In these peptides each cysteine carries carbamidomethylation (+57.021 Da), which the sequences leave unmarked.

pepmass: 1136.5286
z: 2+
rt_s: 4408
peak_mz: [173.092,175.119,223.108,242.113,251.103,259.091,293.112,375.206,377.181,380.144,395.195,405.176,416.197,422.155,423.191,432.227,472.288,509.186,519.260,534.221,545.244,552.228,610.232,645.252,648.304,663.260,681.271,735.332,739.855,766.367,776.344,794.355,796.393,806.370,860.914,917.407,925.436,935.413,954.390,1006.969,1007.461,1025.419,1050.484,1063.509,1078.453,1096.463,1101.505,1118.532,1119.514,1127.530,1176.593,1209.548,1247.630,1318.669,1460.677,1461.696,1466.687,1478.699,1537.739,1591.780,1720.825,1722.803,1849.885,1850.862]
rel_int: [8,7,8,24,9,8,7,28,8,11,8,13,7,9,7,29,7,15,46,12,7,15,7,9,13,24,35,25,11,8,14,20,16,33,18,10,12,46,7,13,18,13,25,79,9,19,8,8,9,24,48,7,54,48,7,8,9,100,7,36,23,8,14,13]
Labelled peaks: 375.206 (y3 +PMK), 432.227 (y4 +G), 519.260 (y5 +S), 648.304 (y6 +E), 735.332 (y7 +S), 806.370 (y8 +A), 935.413 (y9 +E), 1063.509 (y10 +K), 1176.593 (y11 +I), 1247.630 (y12 +A), 1318.669 (y13 +A), 1478.699 (y14 +C), 739.855 (y14++), 1591.780 (y15 +I), 796.393 (y15++), 1720.825 (y16 +E), 860.914 (y16++), 1849.885 (y17 +E), 925.436 (y17++), 1006.969 (y18++ +Y), 1050.484 (y19++ +S), 173.092 (b2 +AT), 423.191 (b4 +SY), 552.228 (b5 +E), 681.271 (b6 +E), 794.355 (b7 +I), 954.390 (b8 +C), 1025.419 (b9 +A), 1096.463 (b10 +A), 1209.548 (b11 +I), 1466.687 (b13 +KE), 917.407 (y9-H2O), 1460.677 (y14-H2O), 242.113 (b3-H2O), 405.176 (b4-H2O), 534.221 (b5-H2O), 663.260 (b6-H2O), 776.344 (b7-H2O), 1078.453 (b10-H2O), 395.195 (a4), 766.367 (a7), 1127.530 (parent-H2O++), 223.108 (int SY-CO), 251.103 (int SY), 259.091 (int EE), 293.112 (int YE), 380.144 (int SYE), 416.197 (int ICAA), 422.155 (int YEE), 509.186 (int SYEE)
Peptide call: ATSYEEICAAIKEASESGPMK, probability 99%
Theoretical neutral mass: 2271.0399 Da | Mass error: +1.2 ppm | Bond coverage: 17 of 20 | From protein: Glyceraldehyde-3-phosphate dehydrogenase (GAP, D7FSU9)

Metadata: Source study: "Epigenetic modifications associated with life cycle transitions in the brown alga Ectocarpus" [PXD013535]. Species: Ectocarpus siliculosus. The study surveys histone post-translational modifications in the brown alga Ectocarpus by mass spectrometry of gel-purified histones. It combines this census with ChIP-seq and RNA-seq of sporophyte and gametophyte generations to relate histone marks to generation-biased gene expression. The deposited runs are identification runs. Experimental condition: strain: Ec32; material: histones from isolated nuclei; extract: acid-extracted histones, SDS-PAGE gel band, protease digest. The proteins were cleaved with trypsin. Data were collected with HCD fragmentation on Q Exactive HF-X.